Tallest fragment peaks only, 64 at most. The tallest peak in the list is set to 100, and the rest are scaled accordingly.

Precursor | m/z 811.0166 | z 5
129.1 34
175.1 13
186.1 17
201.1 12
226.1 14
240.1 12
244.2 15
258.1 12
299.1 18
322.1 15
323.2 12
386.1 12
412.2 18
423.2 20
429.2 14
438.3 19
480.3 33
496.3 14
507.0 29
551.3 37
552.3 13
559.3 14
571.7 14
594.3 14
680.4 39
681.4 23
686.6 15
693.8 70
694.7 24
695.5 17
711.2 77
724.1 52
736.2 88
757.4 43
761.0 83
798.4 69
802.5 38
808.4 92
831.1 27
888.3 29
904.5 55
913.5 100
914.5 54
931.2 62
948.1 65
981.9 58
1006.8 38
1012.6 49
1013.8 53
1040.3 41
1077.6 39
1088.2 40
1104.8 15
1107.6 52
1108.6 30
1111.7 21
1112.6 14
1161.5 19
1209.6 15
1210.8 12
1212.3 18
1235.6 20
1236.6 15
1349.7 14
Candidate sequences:
#1 KM(ox)QQENMKPQEQLTLEPYERDHAVVVGVYRPPPK - 80%
#2 KMQQENM(ox)KPQEQLTLEPYERDHAVVVGVYRPPPK - 10%
Protein: rRNA 2'-O-methyltransferase fibrillarin (Fbl, P35550); Location: 291-324; Measured neutral mass: 4050.047 Da
Fragment ions, assuming the first: y8 913.5 | y21(3+) 808.4 | y18(3+) 693.8 | b23(3+) 948.1 | y8 13C 914.5 | y9 1012.6 | y6 757.4 | y18(2+) 1040.3 | y26(3+) 1006.8 | y1-18 129.1 | y9(2+) 507.0 | y10 1111.7 | y4 438.3 | y20(2+) 1161.5 | y19(2+) 1104.8 | y2 244.2 | y5 594.3 | y2-18 226.1 | y10 13C 1112.6 | b2-18 258.1 | b3-18 386.1

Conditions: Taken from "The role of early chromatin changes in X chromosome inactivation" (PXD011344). The sample is from Mus musculus. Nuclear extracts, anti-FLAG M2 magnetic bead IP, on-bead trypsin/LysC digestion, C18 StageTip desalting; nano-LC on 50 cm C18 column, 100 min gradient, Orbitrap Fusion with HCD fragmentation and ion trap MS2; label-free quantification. Conditions of this sample: strain: TX1072 female embryonic stem cell line or derived clone; material: embryonic stem cell nuclear extract; extract: anti-FLAG immunoprecipitation, on-bead digest. Digested with trypsin. Spectra were recorded on Orbitrap Fusion using HCD fragmentation. Fragment masses are of low resolution, good to about 0.5 m/z.